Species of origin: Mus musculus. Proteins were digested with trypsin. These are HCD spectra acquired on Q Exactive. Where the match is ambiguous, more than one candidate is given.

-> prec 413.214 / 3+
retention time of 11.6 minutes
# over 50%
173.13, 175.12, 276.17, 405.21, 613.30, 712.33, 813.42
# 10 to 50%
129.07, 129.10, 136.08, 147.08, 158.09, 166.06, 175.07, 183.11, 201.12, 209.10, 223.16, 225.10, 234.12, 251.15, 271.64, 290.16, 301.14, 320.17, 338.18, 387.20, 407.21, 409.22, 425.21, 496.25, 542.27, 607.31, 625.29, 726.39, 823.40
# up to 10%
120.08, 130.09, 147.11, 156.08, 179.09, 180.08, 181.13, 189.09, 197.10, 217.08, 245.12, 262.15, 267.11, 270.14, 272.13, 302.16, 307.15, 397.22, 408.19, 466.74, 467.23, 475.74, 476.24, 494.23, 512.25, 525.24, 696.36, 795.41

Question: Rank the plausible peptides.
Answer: SSLHSLAHETR
Confidence: 99%

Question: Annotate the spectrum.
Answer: 147.08 (a2) | 158.09 (y1-NH3) | 173.13 (internal SL-CO) | 175.07 (b2) | 175.12 (y1) | 183.11 (internal SL-H2O) | 197.10 (internal HS-CO) | 201.12 (internal SL) | 209.10 (internal AH) | 223.16 (internal LH-CO) | 225.10 (internal HS) | 251.15 (internal LH) | 267.11 (internal HE) | 270.14 (b3-H2O) | 271.64 (y4++) | 276.17 (y2) | 307.15 (y5++) | 320.17 (internal SLH-H2O) | 338.18 (internal SLH) | 387.20 (y3-H2O) | 397.22 (a4) | 405.21 (y3) | 409.22 (internal HSLA) | 425.21 (b4) | 466.74 (y8-H2O++) | 467.23 (y8-NH3++) | 475.74 (y8++) | 494.23 (b5-H2O) | 512.25 (b5) | 525.24 (y4-NH3) | 542.27 (y4) | 607.31 (b6-H2O) | 613.30 (y5) | 726.39 (y6) | 795.41 (y7-H2O) | 813.42 (y7)

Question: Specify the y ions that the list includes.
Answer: y1, y2, y3, y4, y5, y6, y7 and y8.

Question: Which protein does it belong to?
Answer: Centrosomal protein 43 (Cep43, Q66JX5), residues 215 to 225.

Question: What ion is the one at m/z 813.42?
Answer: The signal at m/z 813.42 is annotated y7: the last 7 residues (SLAHETR), charge 1+.

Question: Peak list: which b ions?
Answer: b2, b4 and b5.